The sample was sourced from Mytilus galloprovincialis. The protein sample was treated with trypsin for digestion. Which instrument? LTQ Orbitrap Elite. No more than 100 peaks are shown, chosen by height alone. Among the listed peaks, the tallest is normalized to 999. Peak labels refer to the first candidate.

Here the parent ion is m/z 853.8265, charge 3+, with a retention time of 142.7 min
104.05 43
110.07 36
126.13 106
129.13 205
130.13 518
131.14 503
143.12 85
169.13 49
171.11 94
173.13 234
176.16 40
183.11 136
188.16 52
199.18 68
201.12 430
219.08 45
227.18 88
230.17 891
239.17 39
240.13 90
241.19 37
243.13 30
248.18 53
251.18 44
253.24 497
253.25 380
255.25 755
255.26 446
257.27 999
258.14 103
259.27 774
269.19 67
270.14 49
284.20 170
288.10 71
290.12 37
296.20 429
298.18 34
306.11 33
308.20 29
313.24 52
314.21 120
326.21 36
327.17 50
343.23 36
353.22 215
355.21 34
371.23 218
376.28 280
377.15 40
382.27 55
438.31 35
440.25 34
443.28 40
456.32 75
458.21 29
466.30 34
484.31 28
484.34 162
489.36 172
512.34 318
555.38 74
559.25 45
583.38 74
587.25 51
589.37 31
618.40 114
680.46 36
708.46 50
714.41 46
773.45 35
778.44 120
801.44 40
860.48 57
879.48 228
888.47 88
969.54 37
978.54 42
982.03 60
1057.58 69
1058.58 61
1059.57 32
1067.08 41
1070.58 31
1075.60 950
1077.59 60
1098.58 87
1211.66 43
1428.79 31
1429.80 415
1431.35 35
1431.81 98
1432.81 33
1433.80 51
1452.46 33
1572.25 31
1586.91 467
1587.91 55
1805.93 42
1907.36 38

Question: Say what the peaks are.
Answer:
| m/z | ion |
|---|---|
| 376.28 | y1 |
| 489.36 | y2 |
| 618.40 | y3 |
| 778.44 | y4 |
| 879.48 | y5 |
| 440.25 | y5^2+ |
| 978.54 | y6 |
| 1075.60 | y7 |
| 1586.91 | y10 |
| 982.03 | y14^2+ |
| 1067.08 | y16^2+ |
| 201.12 | b2 |
| 314.21 | b3 |
| 484.31 | b5 |
| 1070.58 | b11 |
| 1057.58 | y7-18 |
| 183.11 | b2-18 |
| 296.20 | b3-18 |
| 466.30 | b5-18 |
| 173.13 | a2 |
| 456.32 | a5 |
| 240.13 | internal-GLS-18 |
| 258.14 | internal-GLS |
| 284.20 | internal-LLG |
| 288.10 | internal-SSM-18 |
| 290.12 | internal-SMA |
| 298.18 | internal-PVT |
| 306.11 | internal-SSM |
| 371.23 | internal-SLLG |
| 377.15 | internal-SSMA |
| 458.21 | internal-PVTC(+57.02) |
| 512.34 | internal-PGK(+229.16) |
| 583.38 | internal-APGK(+229.16) |
| 587.25 | internal-PVTC(+57.02)E |
| 708.46 | internal-PGK(+229.16)PV |
| 104.05 | imm. M |
| 230.17 | tag ion |
| 126.13 | reporter ion |
| 129.13 | reporter ion |
| 130.13 | reporter ion |
| 131.14 | reporter ion |
| 1058.58 | y7-18 isotope |
| 1587.91 | y10 isotope |

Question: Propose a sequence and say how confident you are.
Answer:
1. ISLLGLSSMAPGK(+229.16)PVTC(+57.02)EIK(+229.16) | confident, 99%